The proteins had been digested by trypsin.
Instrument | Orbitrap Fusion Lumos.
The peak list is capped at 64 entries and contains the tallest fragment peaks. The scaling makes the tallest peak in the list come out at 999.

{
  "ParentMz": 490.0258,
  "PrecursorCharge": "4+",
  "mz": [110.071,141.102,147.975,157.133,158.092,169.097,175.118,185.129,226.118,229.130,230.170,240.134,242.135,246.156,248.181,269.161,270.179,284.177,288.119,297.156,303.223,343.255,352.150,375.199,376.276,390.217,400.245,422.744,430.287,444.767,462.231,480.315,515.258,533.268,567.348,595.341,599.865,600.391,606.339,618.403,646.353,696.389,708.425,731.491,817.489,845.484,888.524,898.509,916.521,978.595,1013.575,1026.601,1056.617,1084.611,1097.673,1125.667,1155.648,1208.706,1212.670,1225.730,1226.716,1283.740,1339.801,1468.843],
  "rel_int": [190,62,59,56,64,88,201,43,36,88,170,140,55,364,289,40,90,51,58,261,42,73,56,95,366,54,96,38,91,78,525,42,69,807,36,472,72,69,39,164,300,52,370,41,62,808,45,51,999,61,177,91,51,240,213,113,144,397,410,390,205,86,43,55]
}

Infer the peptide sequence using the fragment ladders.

With a charge of 4+, the precursor at m/z 490.0258 amounts to 1956.074 Da as a neutral molecule.

y series (read from the C-terminus; start 19.018, water plus a proton):
y1 175.118: +156.100 = R
y2 246.156: +71.038 = A
y3 375.199: +129.043 = E
y4 462.231: +87.032 = S
y5 533.268: +71.037 = A
y6 646.353: +113.085 = L/I
Last y ion to MH+: 1310.73 = an unassigned stretch

b ions: N-terminus first, starting mass one proton (1.007):
b2 480.315: +479.308 = a mass that would fit H + L/I, after taking off the terminal +229.16
b3 595.341: +115.026 = D
b4 708.425: +113.084 = L/I
b5 845.484: +137.059 = H
b6 916.521: +71.037 = A
b7 1013.575: +97.054 = P
b8 1084.611: +71.036 = A
b9 1155.648: +71.037 = A
b10 1212.670: +57.022 = G

Given the precursor mass, the b ion at 1212.670 and the y ion at 646.353 break bonds that are 99.07 apart: V

The steps fix <gap 479.308>DLHAPAAGVLASEAR, where a mass stands for residues that they leave open. L is written for L/I.

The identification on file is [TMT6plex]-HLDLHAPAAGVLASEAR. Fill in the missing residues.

Gap 479.308 -> [TMT6plex]-HL (479.306)
Its calculated mass is 1956.074 Da, and the precursor gives 1956.074.

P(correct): 99%
Interpreted peaks: imm(H) at 110.071 | internal-AP-CO at 141.102 | internal-LA-CO at 157.133 | y(1)-NH3+ at 158.092 | internal-AP at 169.097 | y(1)+ at 175.118 | internal-LA at 185.129 | y(2)-NH3+ at 229.130 | whole tag at 230.170 | internal-APA at 240.134 | y(2)+ at 246.156 | internal-GVL at 270.179 | internal-ASE at 288.119 | internal-PAAG at 297.156 | y(3)+ at 375.199 | y(4)+ at 462.231 | b(2)+ at 480.315 | y(5)-H2O+ at 515.258 | y(5)+ at 533.268 | a(3)+ at 567.348 | b(3)+ at 595.341 | y(6)+ at 646.353 | b(4)+ at 708.425 | a(5)+ at 817.489 | b(5)+ at 845.484 | a(6)+ at 888.524 | b(6)-H2O+ at 898.509 | b(6)+ at 916.521 | b(7)+ at 1013.575 | a(8)+ at 1056.617 | b(8)+ at 1084.611 | b(9)+ at 1155.648 | b(10)+ at 1212.670